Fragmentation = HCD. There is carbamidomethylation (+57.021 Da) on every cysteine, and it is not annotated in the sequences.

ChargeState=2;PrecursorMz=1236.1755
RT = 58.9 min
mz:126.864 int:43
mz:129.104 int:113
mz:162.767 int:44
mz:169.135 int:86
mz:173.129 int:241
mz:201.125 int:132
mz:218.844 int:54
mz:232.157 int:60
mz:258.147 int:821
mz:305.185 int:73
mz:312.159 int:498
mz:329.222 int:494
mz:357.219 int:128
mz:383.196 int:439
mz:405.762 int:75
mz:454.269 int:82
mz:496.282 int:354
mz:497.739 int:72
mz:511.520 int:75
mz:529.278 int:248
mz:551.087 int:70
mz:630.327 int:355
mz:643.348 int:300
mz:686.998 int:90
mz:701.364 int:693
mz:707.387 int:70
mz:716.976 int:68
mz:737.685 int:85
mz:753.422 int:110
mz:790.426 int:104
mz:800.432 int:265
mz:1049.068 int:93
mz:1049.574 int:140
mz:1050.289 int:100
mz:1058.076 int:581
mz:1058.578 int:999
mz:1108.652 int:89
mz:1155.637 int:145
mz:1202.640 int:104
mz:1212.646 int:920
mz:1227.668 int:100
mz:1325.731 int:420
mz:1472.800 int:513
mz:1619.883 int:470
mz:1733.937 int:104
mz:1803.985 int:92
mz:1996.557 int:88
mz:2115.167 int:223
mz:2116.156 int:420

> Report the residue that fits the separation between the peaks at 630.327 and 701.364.
The gap is 71.037, which matches alanine (A), residue mass 71.037.

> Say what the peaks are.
{"305.185": "y3", "529.278": "y5", "630.327": "y6", "701.364": "y7", "800.432": "y8", "1212.646": "y12", "1325.731": "y13", "1472.800": "y14", "1619.883": "y15", "1803.985": "y17", "1058.076": "y20(2+)", "201.125": "b2", "258.147": "b3", "357.219": "b4", "454.269": "b5", "129.104": "y1-H2O", "1049.068": "y20-H2O(2+)", "173.129": "a2", "329.222": "a4", "1227.668": "p-NH3(2+)", "312.159": "internal PVD", "383.196": "internal PVDA", "496.282": "internal PVDAL", "643.348": "internal PVDALF", "1049.574": "y20-H2O(2+) iso1", "1058.578": "y20(2+) iso1"}

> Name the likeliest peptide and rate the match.
SLGVPVDALFFIGNQLVATSHTGK [0.99]

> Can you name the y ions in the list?
y3, y5, y6, y7, y8, y12, y13, y14, y15, y17 and y20.

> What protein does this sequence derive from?
BTB/POZ domain-containing protein KCTD3 (KCTD3, Q9Y597), residues 276 to 299.

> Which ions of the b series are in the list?
b2, b3, b4 and b5.